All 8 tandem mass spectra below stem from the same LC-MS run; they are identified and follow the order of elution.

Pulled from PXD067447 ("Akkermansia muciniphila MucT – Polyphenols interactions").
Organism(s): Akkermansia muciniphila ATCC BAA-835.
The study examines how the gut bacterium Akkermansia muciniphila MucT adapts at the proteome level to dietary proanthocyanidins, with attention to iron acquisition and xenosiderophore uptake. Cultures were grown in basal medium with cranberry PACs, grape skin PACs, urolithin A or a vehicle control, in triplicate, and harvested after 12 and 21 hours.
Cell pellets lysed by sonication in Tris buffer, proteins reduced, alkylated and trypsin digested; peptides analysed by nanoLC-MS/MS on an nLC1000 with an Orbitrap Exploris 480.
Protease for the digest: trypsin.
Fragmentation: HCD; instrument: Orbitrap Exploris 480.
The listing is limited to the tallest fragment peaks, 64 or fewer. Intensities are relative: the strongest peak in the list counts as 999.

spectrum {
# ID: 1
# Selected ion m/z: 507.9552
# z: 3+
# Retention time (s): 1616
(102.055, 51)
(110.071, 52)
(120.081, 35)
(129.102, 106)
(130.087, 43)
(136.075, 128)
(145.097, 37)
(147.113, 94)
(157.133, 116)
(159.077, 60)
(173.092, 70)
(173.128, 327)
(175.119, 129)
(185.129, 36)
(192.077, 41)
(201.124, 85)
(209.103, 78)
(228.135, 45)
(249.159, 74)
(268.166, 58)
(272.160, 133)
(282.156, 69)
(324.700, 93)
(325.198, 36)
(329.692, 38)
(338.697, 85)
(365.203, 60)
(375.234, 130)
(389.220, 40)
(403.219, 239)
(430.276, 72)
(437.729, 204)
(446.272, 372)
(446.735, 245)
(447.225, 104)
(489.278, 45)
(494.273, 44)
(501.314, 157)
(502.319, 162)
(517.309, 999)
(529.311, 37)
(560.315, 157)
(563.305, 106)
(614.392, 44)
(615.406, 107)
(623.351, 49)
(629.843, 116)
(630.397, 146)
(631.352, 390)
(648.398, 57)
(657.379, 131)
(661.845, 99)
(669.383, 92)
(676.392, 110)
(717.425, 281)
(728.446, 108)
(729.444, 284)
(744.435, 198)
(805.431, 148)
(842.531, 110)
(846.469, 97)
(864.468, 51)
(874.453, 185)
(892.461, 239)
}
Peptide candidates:
- AHRPTLESIAASIR (almost certain, 99%)
Share of listed intensity explained: 61%
Order not fixed by the main ion series: A1-H2, P4-T5, S12-I13
What each peak is: 175.119 -> y1, 375.234 -> y3, 446.272 -> y4, 517.309 -> y5, 630.397 -> y6, 717.425 -> y7, 846.469 -> y8, 657.379 -> y12++, 209.103 -> b2, 365.203 -> b3, 563.305 -> b5, 282.156 -> b5++, 676.392 -> b6, 338.697 -> b6++, 805.431 -> b7, 403.219 -> b7++, 892.461 -> b8, 446.735 -> b8++, 329.692 -> b6-H2O++, 874.453 -> b8-H2O, 437.729 -> b8-H2O++, 494.273 -> b9-H2O++, 648.398 -> a6, 864.468 -> a8, 157.133 -> internal-IA-CO, 159.077 -> internal-AS, 173.128 -> internal-SI-CO, 185.129 -> internal-IA, 201.124 -> internal-SI, 272.160 -> internal-SIA, 102.055 -> imm. E, 110.071 -> imm. H

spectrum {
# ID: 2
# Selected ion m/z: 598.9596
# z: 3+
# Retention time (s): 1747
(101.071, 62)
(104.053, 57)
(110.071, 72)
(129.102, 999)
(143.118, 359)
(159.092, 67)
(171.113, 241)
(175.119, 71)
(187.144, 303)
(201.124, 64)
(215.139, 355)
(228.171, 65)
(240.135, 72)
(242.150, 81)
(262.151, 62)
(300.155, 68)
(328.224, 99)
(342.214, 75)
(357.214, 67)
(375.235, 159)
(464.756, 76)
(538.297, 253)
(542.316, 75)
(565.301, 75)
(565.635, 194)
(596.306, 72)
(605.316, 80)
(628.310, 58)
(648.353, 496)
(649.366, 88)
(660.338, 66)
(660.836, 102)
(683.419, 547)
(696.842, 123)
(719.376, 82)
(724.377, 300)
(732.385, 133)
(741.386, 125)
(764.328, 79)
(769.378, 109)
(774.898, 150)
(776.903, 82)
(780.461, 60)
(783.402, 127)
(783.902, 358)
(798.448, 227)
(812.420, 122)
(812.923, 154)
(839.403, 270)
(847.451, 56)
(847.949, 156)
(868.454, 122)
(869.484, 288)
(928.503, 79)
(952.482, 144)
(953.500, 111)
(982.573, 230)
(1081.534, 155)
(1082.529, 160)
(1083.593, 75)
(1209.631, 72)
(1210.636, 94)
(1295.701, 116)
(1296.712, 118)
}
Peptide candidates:
- GTMIHLLQHDIECER (highly likely, 90%)
Share of listed intensity explained: 5%
Order not fixed by the main ion series: G1-I4, L6-H9, D10-E14
What each peak is: 175.119 -> y1, 764.328 -> y6, 628.310 -> y10++, 696.842 -> y11++, 101.071 -> imm. Q, 104.053 -> imm. M, 110.071 -> imm. H
Probably mixed in: VKEVQKEIDWYLSR (3+), giving 228.171 -> b2, 262.151 -> y2, 357.214 -> b3, 375.235 -> y3, 538.297 -> y4, 724.377 -> y5, 839.403 -> y6, 1081.534 -> y8, 1209.631 -> y9

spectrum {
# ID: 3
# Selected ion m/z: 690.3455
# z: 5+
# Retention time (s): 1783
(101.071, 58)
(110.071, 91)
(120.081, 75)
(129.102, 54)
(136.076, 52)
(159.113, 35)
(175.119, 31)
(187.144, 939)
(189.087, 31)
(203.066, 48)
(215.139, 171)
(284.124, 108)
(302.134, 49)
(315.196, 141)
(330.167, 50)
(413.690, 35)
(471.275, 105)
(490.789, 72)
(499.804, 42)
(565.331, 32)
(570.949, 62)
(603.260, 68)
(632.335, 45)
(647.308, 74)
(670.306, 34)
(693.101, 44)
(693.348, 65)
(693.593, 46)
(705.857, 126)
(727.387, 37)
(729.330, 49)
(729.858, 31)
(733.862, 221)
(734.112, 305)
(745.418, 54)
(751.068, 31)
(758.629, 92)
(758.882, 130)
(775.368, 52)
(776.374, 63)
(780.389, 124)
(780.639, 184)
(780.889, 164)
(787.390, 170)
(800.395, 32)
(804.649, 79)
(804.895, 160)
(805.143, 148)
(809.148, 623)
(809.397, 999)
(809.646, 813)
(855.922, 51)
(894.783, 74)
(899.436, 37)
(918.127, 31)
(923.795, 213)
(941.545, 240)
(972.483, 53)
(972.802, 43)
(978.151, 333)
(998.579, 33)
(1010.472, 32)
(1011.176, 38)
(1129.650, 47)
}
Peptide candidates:
- TIDSVYSTSLRELNASHYTEAEVHDLRNAR (highly likely, 90%)
Share of listed intensity explained: 28%
Order not fixed by the main ion series: T1-I2, V5-Y6, T8-A15, T19-D25, L26-A29
What each peak is: 175.119 -> y1, 315.196 -> y5++, 705.857 -> y12++, 787.390 -> y13++, 855.922 -> y14++, 570.949 -> y14+++, 899.436 -> y15++, 894.783 -> y23+++, 923.795 -> y24+++, 1011.176 -> y26+++, 215.139 -> b2, 330.167 -> b3, 727.387 -> y6-NH3, 187.144 -> a2, 284.124 -> internal-DSV-H2O, 302.134 -> internal-DSV, 110.071 -> imm. H, 136.076 -> imm. Y

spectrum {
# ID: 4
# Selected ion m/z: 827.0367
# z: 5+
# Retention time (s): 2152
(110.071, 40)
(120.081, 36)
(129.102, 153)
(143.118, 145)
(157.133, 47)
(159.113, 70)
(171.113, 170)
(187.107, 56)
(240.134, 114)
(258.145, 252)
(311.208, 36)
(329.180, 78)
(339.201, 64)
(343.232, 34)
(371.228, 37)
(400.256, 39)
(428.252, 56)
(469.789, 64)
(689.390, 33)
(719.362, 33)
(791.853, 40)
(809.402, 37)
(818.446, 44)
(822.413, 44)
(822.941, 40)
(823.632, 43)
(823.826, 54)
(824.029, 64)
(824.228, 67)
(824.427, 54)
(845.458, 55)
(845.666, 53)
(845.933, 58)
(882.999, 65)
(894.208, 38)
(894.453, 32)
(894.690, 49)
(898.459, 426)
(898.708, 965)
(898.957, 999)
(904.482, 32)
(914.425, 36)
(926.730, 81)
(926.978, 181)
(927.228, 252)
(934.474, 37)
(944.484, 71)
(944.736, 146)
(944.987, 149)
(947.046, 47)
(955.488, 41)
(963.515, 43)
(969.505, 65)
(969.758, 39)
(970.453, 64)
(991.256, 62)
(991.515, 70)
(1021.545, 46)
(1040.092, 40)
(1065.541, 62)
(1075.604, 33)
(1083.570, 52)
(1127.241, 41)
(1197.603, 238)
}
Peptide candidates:
- VASVAIPDMGEHDVMETAKAWKIPSLTLGKEHAAVSVSR (highly likely, 90%)
Share of listed intensity explained: 26%
Order not fixed by the main ion series: V1-A2, V4-A5, P7-K19, I23-G29, E31-H32, A33-R39
What each peak is: 689.390 -> y7, 955.488 -> y9, 1083.570 -> y10, 882.999 -> y17++, 947.046 -> y18++, 1040.092 -> y19++, 1075.604 -> y20++, 1197.603 -> y33+++, 171.113 -> b2, 258.145 -> b3, 428.252 -> b5, 240.134 -> b3-H2O, 339.201 -> b4-H2O, 143.118 -> a2, 400.256 -> a5, 823.632 -> precursor-NH3^5, 329.180 -> internal-ASVA, 371.228 -> internal-SVAI, 110.071 -> imm. H, 823.826 -> precursor-NH3^5 isotope, 824.029 -> precursor-NH3^5 2nd isotope, 824.228 -> precursor-NH3^5 3rd isotope

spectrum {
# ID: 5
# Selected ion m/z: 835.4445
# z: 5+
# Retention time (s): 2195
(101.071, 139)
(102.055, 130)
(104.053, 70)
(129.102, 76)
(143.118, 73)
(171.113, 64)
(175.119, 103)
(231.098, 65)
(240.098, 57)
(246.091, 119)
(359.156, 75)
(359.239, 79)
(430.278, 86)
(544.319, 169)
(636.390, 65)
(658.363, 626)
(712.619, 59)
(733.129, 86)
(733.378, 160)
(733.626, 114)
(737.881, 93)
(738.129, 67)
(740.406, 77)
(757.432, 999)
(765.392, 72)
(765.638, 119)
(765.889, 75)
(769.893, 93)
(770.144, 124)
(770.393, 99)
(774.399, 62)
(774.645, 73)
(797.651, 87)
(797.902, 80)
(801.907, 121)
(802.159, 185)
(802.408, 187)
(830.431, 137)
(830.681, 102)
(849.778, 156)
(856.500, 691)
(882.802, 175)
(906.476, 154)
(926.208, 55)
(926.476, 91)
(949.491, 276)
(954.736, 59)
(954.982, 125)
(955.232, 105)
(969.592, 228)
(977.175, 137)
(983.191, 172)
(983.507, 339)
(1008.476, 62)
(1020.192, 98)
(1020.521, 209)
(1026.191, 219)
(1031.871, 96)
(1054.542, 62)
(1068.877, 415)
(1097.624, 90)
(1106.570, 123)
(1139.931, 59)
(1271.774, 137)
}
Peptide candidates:
- GLEEESKQLEVVKQAEQGKHDAIVAETEQLVVNNAALR (highly likely, 90%)
Share of listed intensity explained: 61%
Order not fixed by the main ion series: G1-L2, E3-I23, A36-L37
What each peak is: 175.119 -> y1, 359.239 -> y3, 430.278 -> y4, 544.319 -> y5, 658.363 -> y6, 757.432 -> y7, 856.500 -> y8, 969.592 -> y9, 1097.624 -> y10, 171.113 -> b2, 849.778 -> b23+++, 882.802 -> b24+++, 906.476 -> b25+++, 949.491 -> b26+++, 983.191 -> b27+++, 1026.191 -> b28+++, 1068.877 -> b29+++, 1106.570 -> b30+++, 740.406 -> y7-NH3, 954.982 -> b17-NH3++, 983.507 -> b18-NH3++, 143.118 -> a2, 231.098 -> internal-ET, 359.156 -> internal-TEQ, 101.071 -> imm. Q, 102.055 -> imm. E

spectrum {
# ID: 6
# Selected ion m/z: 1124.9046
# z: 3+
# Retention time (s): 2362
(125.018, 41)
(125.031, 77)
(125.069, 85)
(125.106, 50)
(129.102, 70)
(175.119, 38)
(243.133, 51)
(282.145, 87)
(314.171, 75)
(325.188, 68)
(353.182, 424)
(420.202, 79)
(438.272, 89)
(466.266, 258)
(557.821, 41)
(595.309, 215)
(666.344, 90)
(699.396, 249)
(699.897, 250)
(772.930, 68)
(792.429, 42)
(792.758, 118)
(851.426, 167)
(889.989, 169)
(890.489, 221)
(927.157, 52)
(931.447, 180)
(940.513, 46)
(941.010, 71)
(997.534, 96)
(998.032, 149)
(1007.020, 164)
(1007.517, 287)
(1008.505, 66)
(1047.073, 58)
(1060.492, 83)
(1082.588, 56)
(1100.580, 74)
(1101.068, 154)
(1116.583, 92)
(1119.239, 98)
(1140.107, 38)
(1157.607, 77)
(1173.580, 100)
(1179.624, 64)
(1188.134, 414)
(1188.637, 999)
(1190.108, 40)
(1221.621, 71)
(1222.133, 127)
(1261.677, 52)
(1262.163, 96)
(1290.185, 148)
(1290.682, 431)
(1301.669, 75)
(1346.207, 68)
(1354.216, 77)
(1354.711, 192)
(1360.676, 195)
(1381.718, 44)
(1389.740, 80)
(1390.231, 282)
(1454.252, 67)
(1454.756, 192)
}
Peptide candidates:
- ALEYLEIARDADPESQAAKKLEPWIDNMR (highly likely, 90%)
Share of listed intensity explained: 19%
Order not fixed by the main ion series: A1-E3, Y4-D12, P13-K19, P23-D26, N27-M28
What each peak is: 175.119 -> y1, 420.202 -> y3, 931.447 -> y7, 1060.492 -> y8, 1173.580 -> y9, 1301.669 -> y10, 1007.020 -> y17++, 314.171 -> b3, 1360.676 -> b12, 1100.580 -> b20++, 1221.621 -> b22++, 1119.239 -> precursor-NH3+++, 1007.517 -> y17++ isotope, 1222.133 -> b22++ isotope

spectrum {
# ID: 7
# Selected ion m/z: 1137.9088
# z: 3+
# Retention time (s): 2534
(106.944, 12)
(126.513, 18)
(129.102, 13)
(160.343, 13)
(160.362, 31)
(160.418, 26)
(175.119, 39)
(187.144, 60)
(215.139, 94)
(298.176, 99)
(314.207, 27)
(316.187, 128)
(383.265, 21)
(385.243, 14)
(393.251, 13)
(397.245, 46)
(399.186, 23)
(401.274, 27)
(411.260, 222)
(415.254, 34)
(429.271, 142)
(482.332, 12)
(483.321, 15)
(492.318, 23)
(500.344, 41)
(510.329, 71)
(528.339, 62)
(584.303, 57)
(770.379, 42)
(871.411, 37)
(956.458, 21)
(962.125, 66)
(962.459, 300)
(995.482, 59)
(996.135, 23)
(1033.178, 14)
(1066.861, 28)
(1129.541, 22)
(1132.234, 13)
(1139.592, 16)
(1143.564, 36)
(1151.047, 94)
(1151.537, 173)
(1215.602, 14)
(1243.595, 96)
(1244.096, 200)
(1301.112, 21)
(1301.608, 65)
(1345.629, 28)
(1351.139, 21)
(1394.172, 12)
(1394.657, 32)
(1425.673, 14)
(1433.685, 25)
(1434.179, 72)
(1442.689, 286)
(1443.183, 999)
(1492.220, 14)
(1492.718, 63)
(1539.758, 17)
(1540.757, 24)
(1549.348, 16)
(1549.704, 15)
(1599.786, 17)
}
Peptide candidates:
- TLTLVPSVDGKPYALDSDGNCWRVYPFIER (highly likely, 90%)
Share of listed intensity explained: 48%
Order not fixed by the main ion series: T1-L2, S7-V8, G10-K11, P12-D16, S17-D18, G19-E29
What each peak is: 175.119 -> y1, 1539.758 -> y12, 770.379 -> y12++, 871.411 -> y14++, 1151.047 -> y19++, 1243.595 -> y21++, 1301.112 -> y22++, 1394.172 -> y24++, 1442.689 -> y25++, 1492.220 -> y26++, 215.139 -> b2, 316.187 -> b3, 429.271 -> b4, 528.339 -> b5, 1433.685 -> y25-H2O++, 1434.179 -> y25-NH3++, 298.176 -> b3-H2O, 411.260 -> b4-H2O, 510.329 -> b5-H2O, 187.144 -> a2, 401.274 -> a4, 500.344 -> a5, 1132.234 -> precursor-NH3+++, 314.207 -> internal-TLV, 397.245 -> internal-LVPS, 399.186 -> internal-PSVD, 584.303 -> internal-PSVDGK, 1244.096 -> y21++ isotope, 1540.757 -> y12 isotope

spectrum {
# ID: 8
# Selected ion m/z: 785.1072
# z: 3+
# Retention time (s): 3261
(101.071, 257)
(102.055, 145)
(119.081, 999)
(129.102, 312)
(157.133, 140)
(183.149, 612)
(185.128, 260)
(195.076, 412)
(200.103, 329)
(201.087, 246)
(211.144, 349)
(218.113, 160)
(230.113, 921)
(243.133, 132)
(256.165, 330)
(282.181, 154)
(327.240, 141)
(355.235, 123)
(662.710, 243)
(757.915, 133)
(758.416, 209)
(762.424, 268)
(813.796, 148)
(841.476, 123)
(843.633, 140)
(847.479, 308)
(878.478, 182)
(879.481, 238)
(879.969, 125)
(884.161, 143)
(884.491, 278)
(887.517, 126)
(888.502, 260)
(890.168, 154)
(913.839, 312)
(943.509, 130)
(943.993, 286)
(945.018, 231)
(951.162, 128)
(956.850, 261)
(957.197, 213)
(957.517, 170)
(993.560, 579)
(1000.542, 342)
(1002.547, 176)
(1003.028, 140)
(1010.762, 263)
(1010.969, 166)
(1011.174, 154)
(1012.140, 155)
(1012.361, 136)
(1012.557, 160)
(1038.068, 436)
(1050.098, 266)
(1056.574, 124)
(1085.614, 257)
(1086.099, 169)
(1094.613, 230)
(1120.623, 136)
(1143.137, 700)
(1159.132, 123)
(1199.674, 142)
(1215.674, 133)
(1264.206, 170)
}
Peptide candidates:
- LAAVLEEIADLEAQTAKLDALR (highly likely, 90%)
Share of listed intensity explained: 14%
Order not fixed by the main ion series: E6-I8, A9-L11, E12-Q14, T15-R22
What each peak is: 887.517 -> y8, 1215.674 -> y11, 757.915 -> y14++, 943.509 -> y17++, 1120.623 -> y21++, 185.128 -> b2, 256.165 -> b3, 355.235 -> b4, 157.133 -> a2, 327.240 -> a4, 101.071 -> imm. Q, 102.055 -> imm. E, 758.416 -> y14++ isotope